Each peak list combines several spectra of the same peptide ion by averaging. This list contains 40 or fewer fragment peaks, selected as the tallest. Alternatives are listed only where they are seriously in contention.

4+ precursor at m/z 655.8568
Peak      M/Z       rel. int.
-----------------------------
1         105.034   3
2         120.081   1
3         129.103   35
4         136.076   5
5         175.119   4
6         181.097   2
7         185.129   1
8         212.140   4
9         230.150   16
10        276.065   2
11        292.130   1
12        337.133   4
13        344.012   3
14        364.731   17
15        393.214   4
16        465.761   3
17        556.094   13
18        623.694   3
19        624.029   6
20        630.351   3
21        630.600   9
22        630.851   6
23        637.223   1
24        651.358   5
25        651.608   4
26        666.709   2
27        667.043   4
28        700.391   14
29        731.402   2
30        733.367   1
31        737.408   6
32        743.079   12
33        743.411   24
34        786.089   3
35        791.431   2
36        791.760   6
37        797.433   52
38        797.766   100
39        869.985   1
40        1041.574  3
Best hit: TKYETELSLRQLVESDINGLRR
P(correct): 0.90
Modified residues: none
Monoisotopic mass: 2619.3980 Da
Explained intensity: 60%
Backbone bonds with an ion: 9 of 21
From protein: Keratin, type I cuticular Ha3-I (KRT33A, O76009)
Residues: 143-164
Residues the ladder does not order: E4-T5, L7-R10, Q11-E14, S15-D16, I17-R21
Ions assigned: 175.12 y1, 364.73 y6^2+, 465.76 y8^2+, 700.39 y12^2+, 623.69 y16^3+, 666.71 y17^3+, 743.41 y19^3+, 797.77 y20^3+, 630.60 y21^4+, 230.15 b2, 393.21 b3, 869.99 y15-NH3^2+, 212.14 b2-H2O, 651.36 precursor-H2O^4+, 651.61 precursor-NH3^4+, 136.08 imm. Y, 624.03 y16^3+ isotope, 630.85 y21^4+ isotope, 667.04 y17^3+ isotope

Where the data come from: The biological material was derived from Homo sapiens. Peptides were fragmented with HCD.